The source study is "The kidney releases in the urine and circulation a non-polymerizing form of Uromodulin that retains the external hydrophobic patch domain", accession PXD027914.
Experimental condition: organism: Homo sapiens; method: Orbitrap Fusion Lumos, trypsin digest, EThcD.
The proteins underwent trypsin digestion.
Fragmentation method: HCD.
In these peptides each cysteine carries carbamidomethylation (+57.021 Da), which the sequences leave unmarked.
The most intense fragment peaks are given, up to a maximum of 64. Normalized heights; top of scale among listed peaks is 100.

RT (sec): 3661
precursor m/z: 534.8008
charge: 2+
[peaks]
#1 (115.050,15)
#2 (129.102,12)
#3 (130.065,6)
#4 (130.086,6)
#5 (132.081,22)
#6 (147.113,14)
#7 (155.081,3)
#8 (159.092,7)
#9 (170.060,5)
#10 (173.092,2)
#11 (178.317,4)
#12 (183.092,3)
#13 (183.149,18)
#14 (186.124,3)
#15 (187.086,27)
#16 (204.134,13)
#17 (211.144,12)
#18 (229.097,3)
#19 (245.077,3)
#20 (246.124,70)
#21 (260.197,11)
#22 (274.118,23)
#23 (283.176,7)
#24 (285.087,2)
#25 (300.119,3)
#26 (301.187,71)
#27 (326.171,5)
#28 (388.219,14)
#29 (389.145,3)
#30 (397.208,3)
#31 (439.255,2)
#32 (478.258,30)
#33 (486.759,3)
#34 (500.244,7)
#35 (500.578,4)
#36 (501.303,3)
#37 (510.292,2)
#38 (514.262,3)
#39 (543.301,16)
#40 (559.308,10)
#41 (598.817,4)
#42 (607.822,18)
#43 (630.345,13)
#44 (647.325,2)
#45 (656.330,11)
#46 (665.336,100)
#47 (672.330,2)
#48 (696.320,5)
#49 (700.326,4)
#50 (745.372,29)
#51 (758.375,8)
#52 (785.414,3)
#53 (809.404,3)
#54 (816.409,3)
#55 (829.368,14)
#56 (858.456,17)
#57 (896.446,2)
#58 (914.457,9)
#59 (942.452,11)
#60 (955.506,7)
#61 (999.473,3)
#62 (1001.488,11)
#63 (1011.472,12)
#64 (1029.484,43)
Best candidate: LPIDAPSDLK
ID confidence: good
Competing matches: LPIDAPSDIK, speculative
Mass alone cannot separate the I and L versions.
PTMs: none
Precursor error: +0.7 ppm
Bond coverage: 7 of 9
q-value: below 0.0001
Assigned peaks (top candidate): 129.10 (y1-18), 130.09 (y1-17), 147.11 (y1), 183.15 (a2), 211.14 (b2), 260.20 (y2), 300.12 (int. PSD), 326.17 (int. PID), 397.21 (int. PIDA), 439.26 (b4), 478.26 (y9^2+), 510.29 (b5), 559.31 (y5), 630.35 (y6), 745.37 (y7), 809.40 (b8), 858.46 (y8), 955.51 (y9)